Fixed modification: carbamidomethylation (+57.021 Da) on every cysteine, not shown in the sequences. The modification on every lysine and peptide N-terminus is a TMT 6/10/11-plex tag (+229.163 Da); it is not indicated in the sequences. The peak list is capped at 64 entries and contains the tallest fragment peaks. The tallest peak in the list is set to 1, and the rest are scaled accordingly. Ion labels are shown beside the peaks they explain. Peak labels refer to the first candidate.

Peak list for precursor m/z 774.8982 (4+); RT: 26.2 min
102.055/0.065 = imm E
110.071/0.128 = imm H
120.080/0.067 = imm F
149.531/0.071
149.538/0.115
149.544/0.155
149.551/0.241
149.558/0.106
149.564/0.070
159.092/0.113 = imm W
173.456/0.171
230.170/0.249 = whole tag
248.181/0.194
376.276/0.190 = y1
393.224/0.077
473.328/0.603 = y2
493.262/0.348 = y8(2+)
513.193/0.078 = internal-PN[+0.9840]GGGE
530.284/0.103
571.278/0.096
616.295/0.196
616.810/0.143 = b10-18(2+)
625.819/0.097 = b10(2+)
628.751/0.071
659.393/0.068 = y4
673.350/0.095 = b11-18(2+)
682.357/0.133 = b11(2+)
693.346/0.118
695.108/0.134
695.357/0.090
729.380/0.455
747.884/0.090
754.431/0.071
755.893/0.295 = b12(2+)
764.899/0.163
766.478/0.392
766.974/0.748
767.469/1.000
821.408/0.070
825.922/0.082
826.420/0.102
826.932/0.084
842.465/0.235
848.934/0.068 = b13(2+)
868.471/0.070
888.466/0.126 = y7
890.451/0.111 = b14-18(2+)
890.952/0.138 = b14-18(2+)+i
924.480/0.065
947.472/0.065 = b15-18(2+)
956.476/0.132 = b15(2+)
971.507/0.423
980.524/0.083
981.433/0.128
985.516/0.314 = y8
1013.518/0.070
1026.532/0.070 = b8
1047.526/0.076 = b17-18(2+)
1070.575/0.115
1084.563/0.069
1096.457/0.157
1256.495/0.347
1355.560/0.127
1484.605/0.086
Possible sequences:
1. FNGGGHINHSIFWTNLSPN[+0.9840]GGGEPK	85%
Chemical formula: C134[13C]8H208N36[15N]2O40 | Precursor error: +0.6 ppm | Species: Homo sapiens

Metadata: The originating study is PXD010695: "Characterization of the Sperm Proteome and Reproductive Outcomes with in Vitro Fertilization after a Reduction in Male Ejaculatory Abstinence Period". Derived from Homo sapiens. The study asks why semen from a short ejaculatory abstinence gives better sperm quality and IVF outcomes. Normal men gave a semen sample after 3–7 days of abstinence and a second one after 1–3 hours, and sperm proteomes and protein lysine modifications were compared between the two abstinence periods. Experimental condition: material: sperm from semen; clinical group: normal. The protease here was trypsin. The mass spectrometer used was Orbitrap Fusion, with HCD as the fragmentation method.